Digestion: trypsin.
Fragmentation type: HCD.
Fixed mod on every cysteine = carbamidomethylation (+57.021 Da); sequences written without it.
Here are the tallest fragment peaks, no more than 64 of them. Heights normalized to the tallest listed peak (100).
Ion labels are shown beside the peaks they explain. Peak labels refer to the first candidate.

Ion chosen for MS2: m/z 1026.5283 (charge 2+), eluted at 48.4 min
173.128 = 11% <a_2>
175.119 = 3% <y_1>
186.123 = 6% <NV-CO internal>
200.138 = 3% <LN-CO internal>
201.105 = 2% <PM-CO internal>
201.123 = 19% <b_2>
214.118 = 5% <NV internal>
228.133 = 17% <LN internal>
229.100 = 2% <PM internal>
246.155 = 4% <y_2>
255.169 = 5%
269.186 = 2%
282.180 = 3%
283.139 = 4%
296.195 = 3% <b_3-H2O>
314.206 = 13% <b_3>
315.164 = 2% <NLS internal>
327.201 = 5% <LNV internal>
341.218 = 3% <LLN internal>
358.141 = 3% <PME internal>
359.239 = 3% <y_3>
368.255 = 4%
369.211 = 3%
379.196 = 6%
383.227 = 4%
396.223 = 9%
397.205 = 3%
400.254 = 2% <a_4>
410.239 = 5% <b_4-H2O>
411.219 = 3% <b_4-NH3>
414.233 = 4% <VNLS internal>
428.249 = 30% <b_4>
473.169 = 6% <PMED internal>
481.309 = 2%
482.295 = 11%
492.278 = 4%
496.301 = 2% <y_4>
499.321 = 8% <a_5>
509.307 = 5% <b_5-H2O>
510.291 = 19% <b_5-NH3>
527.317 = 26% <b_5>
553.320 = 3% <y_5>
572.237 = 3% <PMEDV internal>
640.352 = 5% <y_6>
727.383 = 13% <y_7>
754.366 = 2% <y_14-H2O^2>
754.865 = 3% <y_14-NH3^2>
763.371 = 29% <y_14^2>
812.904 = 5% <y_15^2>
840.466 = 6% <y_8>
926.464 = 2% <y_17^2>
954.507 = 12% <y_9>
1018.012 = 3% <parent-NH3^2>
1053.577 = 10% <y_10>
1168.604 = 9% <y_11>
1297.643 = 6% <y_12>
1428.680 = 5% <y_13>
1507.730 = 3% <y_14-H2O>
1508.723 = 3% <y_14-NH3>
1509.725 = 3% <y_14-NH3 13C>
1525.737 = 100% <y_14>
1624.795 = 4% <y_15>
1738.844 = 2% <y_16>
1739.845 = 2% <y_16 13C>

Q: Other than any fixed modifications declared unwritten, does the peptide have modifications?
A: No modifications to list.

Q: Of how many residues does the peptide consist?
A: It has 19 residues.

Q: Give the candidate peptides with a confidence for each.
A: SLLNVPMEDVNLSSGHIAR [confident]

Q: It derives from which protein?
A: MORC family CW-type zinc finger protein 1 (MORC1, Q86VD1), residues 775 to 793.

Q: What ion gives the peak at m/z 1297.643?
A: m/z 1297.643 = y_12; the last 12 residues (EDVNLSSGHIAR), charge 1+.